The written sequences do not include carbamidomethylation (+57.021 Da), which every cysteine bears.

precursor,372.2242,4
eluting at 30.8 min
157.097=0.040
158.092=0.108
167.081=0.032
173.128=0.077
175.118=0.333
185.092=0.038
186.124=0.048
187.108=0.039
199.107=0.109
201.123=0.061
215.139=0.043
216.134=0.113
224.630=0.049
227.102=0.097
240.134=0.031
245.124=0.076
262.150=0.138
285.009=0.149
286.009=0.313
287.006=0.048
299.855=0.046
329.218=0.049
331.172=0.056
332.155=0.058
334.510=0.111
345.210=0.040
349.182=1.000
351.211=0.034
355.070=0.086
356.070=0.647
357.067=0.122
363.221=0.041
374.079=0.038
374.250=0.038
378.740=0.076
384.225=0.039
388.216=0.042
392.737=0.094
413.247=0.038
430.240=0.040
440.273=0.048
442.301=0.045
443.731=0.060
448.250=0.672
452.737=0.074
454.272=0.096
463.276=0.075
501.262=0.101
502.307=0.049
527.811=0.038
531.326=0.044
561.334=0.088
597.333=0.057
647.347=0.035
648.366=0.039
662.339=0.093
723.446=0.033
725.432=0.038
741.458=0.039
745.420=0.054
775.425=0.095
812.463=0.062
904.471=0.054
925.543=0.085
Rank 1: LSKIGKNPSIVSSR - almost certain, 99%
Molecular formula: C64H116N20O20
Precursor mass error: +0.1 ppm
Intensity explained: 54%
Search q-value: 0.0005
Order not shown by the fragments: L1-S2, G5-N7
Assigned peaks: y(3) at 349.182, y(4) at 448.250, y(1) at 175.118, y(2) at 262.150, internal SK at 216.134, y(1)-NH3 at 158.092, b(9)-H2O^2+ at 454.272, y(5) at 561.334, b(9) at 925.543, a(2) at 173.128, y(2)-NH3 at 245.124, b(9)^2+ at 463.276, b(2) at 201.123, y(3)-NH3 at 332.155, y(3)-H2O at 331.172, y(7) at 745.420, b(3) at 329.218, y(4)^2+ at 224.630, internal GK at 186.124, b(4) at 442.301, y(4)-H2O at 430.240, internal PS-CO at 157.097, y(6) at 648.366, internal VS at 187.108, b(7) at 741.458, internal PS at 185.092, internal IGKN at 413.247, b(7)-H2O at 723.446, internal PS-H2O at 167.081

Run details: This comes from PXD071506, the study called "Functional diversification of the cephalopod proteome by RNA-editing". Species listed for the study: Homo sapiens and Doryteuthis pealeii. The proteins had been digested by trypsin. Acquisition: HCD on Orbitrap Exploris 480.